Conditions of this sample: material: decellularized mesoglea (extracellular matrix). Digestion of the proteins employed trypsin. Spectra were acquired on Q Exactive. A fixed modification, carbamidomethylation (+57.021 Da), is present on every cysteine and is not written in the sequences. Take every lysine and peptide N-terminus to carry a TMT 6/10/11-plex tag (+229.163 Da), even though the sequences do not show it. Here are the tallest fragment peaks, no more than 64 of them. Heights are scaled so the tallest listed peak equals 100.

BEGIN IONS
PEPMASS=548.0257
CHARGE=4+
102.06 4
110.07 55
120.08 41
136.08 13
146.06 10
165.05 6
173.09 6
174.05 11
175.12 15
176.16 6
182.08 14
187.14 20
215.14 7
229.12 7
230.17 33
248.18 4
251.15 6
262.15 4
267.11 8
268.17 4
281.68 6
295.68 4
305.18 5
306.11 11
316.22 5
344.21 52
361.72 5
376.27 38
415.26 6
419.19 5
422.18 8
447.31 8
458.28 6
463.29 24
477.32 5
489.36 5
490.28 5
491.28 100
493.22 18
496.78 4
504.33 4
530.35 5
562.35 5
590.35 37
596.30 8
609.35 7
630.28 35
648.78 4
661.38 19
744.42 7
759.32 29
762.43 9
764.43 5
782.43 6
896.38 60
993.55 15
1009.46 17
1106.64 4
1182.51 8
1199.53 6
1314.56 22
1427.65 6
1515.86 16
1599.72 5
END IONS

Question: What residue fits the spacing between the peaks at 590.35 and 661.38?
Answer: The peaks are 71.03 apart, matching alanine (A) with residue mass 71.04.

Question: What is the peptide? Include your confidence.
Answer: NFVATLDW(+3.99)LHEHACSR, probability 90%

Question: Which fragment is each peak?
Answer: {"175.12": "y1+", "262.15": "y2+", "422.18": "y3+", "493.22": "y4+", "630.28": "y5+", "759.32": "y6+", "896.38": "y7+", "1009.46": "y8+", "1199.53": "y9+", "1314.56": "y10+", "1427.65": "y11+", "1599.72": "y13+", "344.21": "b1+", "491.28": "b2+", "590.35": "b3+", "661.38": "b4+", "762.43": "b5+", "1182.51": "y9-NH3+", "648.78": "y10-H2O++", "744.42": "b5-H2O+", "316.22": "a1+", "463.29": "a2+", "562.35": "a3+", "173.09": "AT internal", "187.14": "TL-CO internal", "215.14": "TL internal", "229.12": "LD internal", "251.15": "LH internal", "267.11": "HE internal", "306.11": "DW(+3.99) internal", "419.19": "LDW(+3.99) internal", "102.06": "immonium E", "110.07": "immonium H", "120.08": "immonium F", "230.17": "cleaved tag"}

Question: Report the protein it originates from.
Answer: leucine--tRNA ligase (NEMVEDRAFT_v1g107058, A7S766), residues 433 to 448.